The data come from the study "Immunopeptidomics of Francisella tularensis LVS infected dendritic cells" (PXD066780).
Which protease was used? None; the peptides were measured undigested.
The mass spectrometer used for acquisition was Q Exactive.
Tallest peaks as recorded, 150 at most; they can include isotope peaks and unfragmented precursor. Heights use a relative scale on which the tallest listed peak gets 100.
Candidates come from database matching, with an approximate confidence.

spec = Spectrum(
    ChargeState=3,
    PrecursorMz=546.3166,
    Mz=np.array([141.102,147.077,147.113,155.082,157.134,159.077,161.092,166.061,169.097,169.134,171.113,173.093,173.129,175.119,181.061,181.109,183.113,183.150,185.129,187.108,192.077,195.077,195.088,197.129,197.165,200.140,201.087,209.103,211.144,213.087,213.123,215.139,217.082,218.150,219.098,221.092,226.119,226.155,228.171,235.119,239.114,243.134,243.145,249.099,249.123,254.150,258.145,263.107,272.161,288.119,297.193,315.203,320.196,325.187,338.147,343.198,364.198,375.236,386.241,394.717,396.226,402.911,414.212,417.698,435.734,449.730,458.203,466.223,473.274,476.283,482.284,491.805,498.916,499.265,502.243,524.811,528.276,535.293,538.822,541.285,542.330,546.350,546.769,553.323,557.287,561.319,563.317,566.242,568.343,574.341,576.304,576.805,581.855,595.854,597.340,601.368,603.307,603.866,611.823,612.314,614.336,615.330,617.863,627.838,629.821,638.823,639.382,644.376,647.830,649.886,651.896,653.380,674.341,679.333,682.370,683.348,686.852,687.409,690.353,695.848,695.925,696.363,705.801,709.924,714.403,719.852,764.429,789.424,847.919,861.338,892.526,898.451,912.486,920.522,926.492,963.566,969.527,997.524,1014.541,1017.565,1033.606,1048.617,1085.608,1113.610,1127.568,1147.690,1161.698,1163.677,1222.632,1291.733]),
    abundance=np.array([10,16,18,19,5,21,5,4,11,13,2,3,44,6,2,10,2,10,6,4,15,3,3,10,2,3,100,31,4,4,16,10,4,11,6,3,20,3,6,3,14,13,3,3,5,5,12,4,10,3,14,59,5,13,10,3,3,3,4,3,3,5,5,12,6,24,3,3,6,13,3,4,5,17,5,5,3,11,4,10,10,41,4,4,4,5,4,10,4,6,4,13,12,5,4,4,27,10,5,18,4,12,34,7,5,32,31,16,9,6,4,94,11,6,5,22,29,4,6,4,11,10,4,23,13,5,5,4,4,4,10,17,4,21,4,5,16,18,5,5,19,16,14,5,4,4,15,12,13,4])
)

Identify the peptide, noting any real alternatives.
SAVKSKYKASIAALEA, probability 99%

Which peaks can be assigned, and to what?
mz,ion
159.077,b2
201.087,y2-H2O
219.098,y2
254.150,internal ASI-H2O
258.145,b3
272.161,internal ASI
297.193,internal VKS-H2O
315.203,internal VKS
343.198,internal ASIA
386.241,b4
473.274,b5
482.284,b9^2+
601.368,b6
617.863,b12^2+
644.376,b13-H2O^2+
653.380,b13^2+
709.924,b14^2+
764.429,b7
892.526,b8
963.566,b9
1163.677,b11

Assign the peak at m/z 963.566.
Ion b9 is the peak at m/z 963.566: the first 9 residues (SAVKSKYKA), charge 1+.

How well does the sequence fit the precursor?
We calculate m/z 546.3138, so the error is +5.1 ppm.